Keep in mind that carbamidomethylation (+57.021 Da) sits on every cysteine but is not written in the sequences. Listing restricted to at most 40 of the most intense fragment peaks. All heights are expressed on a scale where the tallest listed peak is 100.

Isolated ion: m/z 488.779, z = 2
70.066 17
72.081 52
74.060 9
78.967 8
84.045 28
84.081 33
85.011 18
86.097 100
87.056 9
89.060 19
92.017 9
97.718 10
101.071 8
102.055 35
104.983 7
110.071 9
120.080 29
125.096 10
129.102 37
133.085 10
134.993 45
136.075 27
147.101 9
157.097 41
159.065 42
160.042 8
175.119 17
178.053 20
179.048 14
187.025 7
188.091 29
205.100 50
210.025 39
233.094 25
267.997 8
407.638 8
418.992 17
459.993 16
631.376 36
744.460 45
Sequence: TMLTELLR, probability 0.90
Modified residues: none; Elemental formula: C42H77N11O13S; Calculated monoisotopic mass: 975.5423 Da; Backbone bonds with an ion: 3 of 7; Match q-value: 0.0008; Neutral mass: 975.543 Da; Residues whose order the peaks leave open: T1-M2, T4-L7
Labelled peaks: 175.119: y1, 631.376: y5, 744.460: y6, 233.094: b2, 74.060: a1, 205.100: a2, 84.045: imm E-18, 86.097: imm L/I, 102.055: imm E

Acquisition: Species listed for the study: Homo sapiens and Mus musculus. Proteins were cut into peptides with trypsin. Data acquired on Q Exactive.